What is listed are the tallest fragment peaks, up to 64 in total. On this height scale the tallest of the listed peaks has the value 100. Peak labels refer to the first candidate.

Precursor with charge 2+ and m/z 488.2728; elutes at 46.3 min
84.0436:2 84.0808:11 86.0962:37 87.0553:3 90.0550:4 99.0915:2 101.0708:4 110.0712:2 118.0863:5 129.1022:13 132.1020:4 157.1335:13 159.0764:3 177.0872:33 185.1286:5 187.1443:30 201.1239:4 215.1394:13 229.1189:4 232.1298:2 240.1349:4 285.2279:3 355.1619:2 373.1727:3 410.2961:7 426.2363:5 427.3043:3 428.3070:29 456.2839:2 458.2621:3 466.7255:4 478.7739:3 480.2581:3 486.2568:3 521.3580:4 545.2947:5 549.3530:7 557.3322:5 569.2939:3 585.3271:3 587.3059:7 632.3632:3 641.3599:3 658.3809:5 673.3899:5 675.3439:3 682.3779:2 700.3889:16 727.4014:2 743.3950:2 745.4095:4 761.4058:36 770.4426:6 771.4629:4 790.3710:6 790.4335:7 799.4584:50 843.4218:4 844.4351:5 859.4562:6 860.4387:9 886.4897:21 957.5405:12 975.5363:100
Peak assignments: y1+ +A = 90.0550 | y2+ +S = 177.0872 | y6+ = 632.3632 | y7+ +E = 761.4058 | b2+ +TL = 215.1394 | b5+ +EKD = 587.3059 | b6+ +L = 700.3889 | b7+ +V = 799.4584 | b8+ +S = 886.4897 | y2-H2O+ = 159.0764 | y5-H2O+ = 486.2568 | y7-H2O+ = 743.3950 | b5-H2O+ = 569.2939 | b6-H2O+ = 682.3779 | a2+ = 187.1443 | a7+ = 771.4629 | precursor+ = 975.5363 | int. DL-CO = 201.1239 | int. DL = 229.1189 | int. EKD-H2O = 355.1619 | int. EKD = 373.1727 | int. KDLV = 456.2839 | imm E-H2O = 84.0436 | imm K-NH3 = 84.0808 | imm L/I = 86.0962
Proposed sequence: TLEKDLVSA
Conf.: 0.99
PTMs: none
Precursor mass error: +2.7 ppm
Intensity explained: 64%
Backbone bonds with an ion: 6 of 8
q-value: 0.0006

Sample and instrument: The sample was prepared from Homo sapiens. Recorded for this sample: run type: fraction series; strain: SK-N-MC expressing HLA-A*02:01; material: cells; health: Ewing sarcoma; treatment: untreated; extract: HLA class I peptides (bb7.2 immunoprecipitation); fraction: 6. The peptides went into the measurement without being digested by a protease. The measurements were made on Orbitrap Fusion.